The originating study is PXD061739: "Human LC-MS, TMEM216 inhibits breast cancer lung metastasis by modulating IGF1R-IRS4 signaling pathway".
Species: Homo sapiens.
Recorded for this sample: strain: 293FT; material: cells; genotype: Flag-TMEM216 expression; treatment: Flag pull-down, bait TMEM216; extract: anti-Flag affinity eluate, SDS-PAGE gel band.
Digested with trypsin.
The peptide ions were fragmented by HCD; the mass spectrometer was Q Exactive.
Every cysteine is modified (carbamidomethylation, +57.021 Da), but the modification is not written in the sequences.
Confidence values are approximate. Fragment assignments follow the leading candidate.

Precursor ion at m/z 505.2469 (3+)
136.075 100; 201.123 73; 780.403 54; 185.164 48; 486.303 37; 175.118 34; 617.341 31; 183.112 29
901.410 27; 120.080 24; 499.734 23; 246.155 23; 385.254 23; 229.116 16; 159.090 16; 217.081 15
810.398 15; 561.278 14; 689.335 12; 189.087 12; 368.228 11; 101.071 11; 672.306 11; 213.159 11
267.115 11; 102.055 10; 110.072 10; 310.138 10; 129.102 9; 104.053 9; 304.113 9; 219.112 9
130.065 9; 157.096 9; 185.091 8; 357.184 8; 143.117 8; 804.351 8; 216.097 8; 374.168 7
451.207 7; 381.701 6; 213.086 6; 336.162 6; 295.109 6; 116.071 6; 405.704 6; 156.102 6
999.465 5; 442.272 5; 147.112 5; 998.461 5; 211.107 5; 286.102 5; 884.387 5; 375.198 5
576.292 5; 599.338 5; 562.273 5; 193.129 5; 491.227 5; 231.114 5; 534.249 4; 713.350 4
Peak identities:
y1	175.118
y2	246.155
y3	375.198
y4	561.278
y5	689.335
y6	804.351
y7	901.410
y7++	451.207
y8	998.461
y8++	499.734
b2	213.159
y3-H2O	357.184
y5-NH3	672.306
y5-H2O++	336.162
y7-NH3	884.387
y8-NH3++	491.227
y9-H2O++	534.249
a2	185.164
SES-H2O internal	286.102
SES internal	304.113
PPD internal	310.138
Q immonium	101.071
E immonium	102.055
W immonium	159.090
y8 isotope	999.465
Candidates:
1. VISESPPDQWEAR (almost certain)
Modifications: none | Elemental formula: C66H100N18O23 | Calculated mass: 1512.7209 Da | Backbone bonds with an ion: 9 of 12 | Species: Homo sapiens | Stretches of unproven order: V1-I2, S3-S5
Apparently also in the isolation window: EVYMTPLR (2+, m/z 504.76): b2 229.116, y3 385.254, y4 486.303, y5 617.341, y6 780.403